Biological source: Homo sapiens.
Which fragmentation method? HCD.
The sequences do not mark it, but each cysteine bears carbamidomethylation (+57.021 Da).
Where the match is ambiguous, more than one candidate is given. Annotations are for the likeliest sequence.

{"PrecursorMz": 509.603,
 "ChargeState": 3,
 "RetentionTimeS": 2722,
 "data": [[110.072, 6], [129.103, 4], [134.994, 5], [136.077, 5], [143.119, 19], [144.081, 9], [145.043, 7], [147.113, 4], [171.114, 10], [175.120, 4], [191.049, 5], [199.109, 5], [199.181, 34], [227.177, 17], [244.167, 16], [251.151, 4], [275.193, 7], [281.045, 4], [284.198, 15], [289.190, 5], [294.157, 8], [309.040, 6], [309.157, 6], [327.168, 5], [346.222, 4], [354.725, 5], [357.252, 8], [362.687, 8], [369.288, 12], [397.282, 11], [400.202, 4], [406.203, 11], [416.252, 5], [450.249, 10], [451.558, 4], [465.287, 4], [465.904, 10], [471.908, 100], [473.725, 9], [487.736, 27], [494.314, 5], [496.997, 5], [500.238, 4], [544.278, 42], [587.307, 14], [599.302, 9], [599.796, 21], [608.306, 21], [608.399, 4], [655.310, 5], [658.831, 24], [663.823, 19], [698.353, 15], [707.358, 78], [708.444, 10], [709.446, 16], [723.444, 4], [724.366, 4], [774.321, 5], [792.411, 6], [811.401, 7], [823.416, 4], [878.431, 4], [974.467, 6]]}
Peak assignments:
110.072: immonium H
136.077: immonium Y
171.114: internal PT-CO
175.120: y1
199.109: internal PT
284.198: a3
294.157: y4²⁺
309.157: internal PTQ-H2O
327.168: internal PTQ
362.687: y5²⁺
406.203: y6²⁺
450.249: y3
471.908: y11³⁺
487.736: y7²⁺
544.278: y8²⁺
587.307: y4
599.302: y9-H2O²⁺
599.796: y9-NH3²⁺
608.306: y9²⁺
658.831: y10²⁺
698.353: y11-H2O²⁺
707.358: y11²⁺
724.366: y5
811.401: y6
974.467: y7
Ranking: {"IPTQLYSHHFQR": "almost certain, 99%"}
Modifications: none
Molecular formula: C70H103N21O18
Explained intensity: 60%
Measured neutral mass: 1525.787 Da